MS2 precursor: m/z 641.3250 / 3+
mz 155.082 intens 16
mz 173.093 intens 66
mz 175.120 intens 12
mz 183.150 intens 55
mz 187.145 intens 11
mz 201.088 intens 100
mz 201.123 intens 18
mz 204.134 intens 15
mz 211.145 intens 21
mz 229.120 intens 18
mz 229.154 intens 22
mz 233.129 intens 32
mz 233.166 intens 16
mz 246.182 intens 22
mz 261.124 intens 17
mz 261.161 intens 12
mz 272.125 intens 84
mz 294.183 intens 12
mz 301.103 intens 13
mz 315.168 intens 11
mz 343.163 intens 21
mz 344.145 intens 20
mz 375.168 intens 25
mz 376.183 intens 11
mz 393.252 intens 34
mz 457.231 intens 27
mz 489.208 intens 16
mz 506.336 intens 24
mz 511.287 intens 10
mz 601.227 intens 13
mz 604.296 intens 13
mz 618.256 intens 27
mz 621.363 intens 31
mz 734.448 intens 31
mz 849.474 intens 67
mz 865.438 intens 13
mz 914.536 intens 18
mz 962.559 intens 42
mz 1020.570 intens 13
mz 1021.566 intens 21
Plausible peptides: {"AEAAPYNNELDLDIFVK": 0.99}
Precursor error: +3.3 ppm
Observed mass: 1920.953 Da
Matched peaks: 173.093 -> a_2; 201.088 -> b_2; 201.123 -> internal-LD-CO; 229.120 -> internal-LD; 229.154 -> y_2-NH3; 233.129 -> internal-PY-CO; 233.166 -> internal-IF-CO; 246.182 -> y_2; 261.124 -> internal-PY; 261.161 -> internal-IF; 272.125 -> b_3; 315.168 -> a_4; 343.163 -> b_4; 344.145 -> internal-DLD; 375.168 -> internal-PYN; 393.252 -> y_3; 457.231 -> internal-LDLD; 489.208 -> internal-PYNN; 506.336 -> y_4; 618.256 -> internal-PYNNE; 621.363 -> y_5; 734.448 -> y_6; 849.474 -> y_7; 962.559 -> y_8

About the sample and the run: Origin (species): Bombyx mori. Sample conditions: material: whole animal; time: pupa, day 3 post-pupation; stage: pupa. The digest was prepared with trypsin. The instrument in this experiment was Orbitrap Exploris 480; ions were fragmented by HCD.